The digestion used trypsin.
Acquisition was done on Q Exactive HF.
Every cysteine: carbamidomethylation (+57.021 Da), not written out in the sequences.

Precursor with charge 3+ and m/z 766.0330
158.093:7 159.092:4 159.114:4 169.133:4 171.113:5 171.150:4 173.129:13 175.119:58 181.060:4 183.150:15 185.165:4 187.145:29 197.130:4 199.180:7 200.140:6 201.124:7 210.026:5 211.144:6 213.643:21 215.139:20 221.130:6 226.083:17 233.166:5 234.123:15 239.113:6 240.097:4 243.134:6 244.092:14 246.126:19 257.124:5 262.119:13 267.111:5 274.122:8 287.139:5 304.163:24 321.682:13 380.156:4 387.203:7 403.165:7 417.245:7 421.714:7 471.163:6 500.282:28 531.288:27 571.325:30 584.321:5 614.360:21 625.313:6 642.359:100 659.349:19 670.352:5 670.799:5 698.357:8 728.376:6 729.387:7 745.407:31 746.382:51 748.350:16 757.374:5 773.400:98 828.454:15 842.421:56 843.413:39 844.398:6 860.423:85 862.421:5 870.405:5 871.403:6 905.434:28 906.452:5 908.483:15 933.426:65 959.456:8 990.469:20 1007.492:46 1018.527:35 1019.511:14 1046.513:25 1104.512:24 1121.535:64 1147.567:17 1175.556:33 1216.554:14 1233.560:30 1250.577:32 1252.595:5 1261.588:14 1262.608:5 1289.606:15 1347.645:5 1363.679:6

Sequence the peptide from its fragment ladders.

With a charge of 3+, the precursor at m/z 766.0330 amounts to 2295.077 Da as a neutral molecule.

y ladder, read from the C-terminal end, beginning with water plus a proton (19.018):
y1 175.119: +156.101 = R
y2 304.163: +129.044 = E
y3 417.245: +113.082 = L/I
y4 531.288: +114.043 = N
y5 659.349: +128.061 = Q
y6 746.382: +87.033 = S
y7 860.423: +114.041 = N
y8 1007.492: +147.069 = F
y9 1121.535: +114.043 = N
y10 1250.577: +129.042 = E
Last y ion to MH+: 1045.51 = an open gap

b ladder (N-terminus first), start = proton (1.007):
b 500.282: +499.275 = an open gap
b 571.325: +71.043 = A
b 642.359: +71.034 = A
b 773.400: +131.041 = M
b 933.426: +160.026 = C(+57.02)
b 1046.513: +113.087 = L/I
b 1175.556: +129.043 = E
b 1289.606: +114.050 = N

Combined: [499.275]AAMCLENFNSQNLER. These steps give only the mass of each gap. L is written for L/I.

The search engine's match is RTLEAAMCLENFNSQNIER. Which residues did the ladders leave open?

499.275: RTLE, 499.275 by calculation
Whole peptide: calculated 2295.074 Da, measured 2295.077.

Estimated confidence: 99%
Annotated peaks: 642.359 [b6]; 773.400 [b7]; 860.423 [y7]; 933.426 [b8]; 1121.535 [y9]; 175.119 [y1]; 842.421 [y7-H2O]; 746.382 [y6]; 1007.492 [y8]; 1175.556 [b10]; 1250.577 [y10]; 745.407 [a7]; 1233.560 [y10-NH3]; 571.325 [b5]; 187.145 [TL-CO internal]; 500.282 [b4]; 905.434 [a8]; 531.288 [y4]; 1046.513 [b9]; 1104.512 [y9-NH3]; 304.163 [y2]; 614.360 [a6]; 990.469 [y8-NH3]; 215.139 [TL internal]; 659.349 [y5]; 246.126 [CL-CO internal]; 226.083 [EN-H2O internal]; 1147.567 [a10]; 234.123 [NF-CO internal]; 1289.606 [b11]; 244.092 [EN internal]; 262.119 [NF internal]; 321.682 [b6^2+]; 274.122 [CL internal]; 403.165 [CLE internal]; 417.245 [y3]; 421.714 [y7-H2O^2+]; 387.203 [b7^2+]; 158.093 [y1-NH3]; 243.134 [LE internal]; 728.376 [y6-H2O]; 287.139 [y2-NH3]; 197.130 [TL-H2O internal]